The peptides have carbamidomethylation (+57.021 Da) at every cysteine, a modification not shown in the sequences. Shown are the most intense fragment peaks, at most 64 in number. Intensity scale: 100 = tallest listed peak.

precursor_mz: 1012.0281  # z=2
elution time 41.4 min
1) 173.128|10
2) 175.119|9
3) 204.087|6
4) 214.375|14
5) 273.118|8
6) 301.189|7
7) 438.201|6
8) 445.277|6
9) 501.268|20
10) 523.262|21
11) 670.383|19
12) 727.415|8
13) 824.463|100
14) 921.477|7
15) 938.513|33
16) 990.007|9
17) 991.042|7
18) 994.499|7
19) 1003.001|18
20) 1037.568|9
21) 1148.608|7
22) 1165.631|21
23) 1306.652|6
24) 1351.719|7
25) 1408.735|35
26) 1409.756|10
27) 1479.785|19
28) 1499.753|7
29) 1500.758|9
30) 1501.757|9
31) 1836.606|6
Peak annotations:
445.277 → y4
670.383 → y6 +PQ
727.415 → y7 +G
824.463 → y8 +P
938.513 → y9 +N
1037.568 → y10 +V
1165.631 → y11 +Q
1351.719 → y13 +SV
1408.735 → y14 +G
1479.785 → y15 +A
921.477 → y9-NH3
1148.608 → y11-NH3
173.128 → a2
273.118 → internal SNA
Best match: TVSNAAAGSVQVNPGPQGQLK [almost certain]
Modifications: none; Elemental formula: C85H143N27O30; Calculated mass: 2022.0494 Da; Precursor error: -3.8 ppm; Backbone bonds with an ion: 10 of 20; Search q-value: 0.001; Taxon: Dreissena polymorpha; Observed mass: 2022.042 Da; Order not shown by the fragments: T1-A6, S9-V10, P16-Q17, G18-K21

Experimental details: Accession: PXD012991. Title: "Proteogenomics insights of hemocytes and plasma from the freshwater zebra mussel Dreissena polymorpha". Species: Dreissena polymorpha. Proteogenomic study of zebra mussel hemolymph combining RNA-seq-derived protein databases with shotgun proteomics to discover immune proteins in hemocytes and plasma. Four hemolymph-derived protein samples were analysed. Proteins were cut into peptides with trypsin. Run on Q Exactive.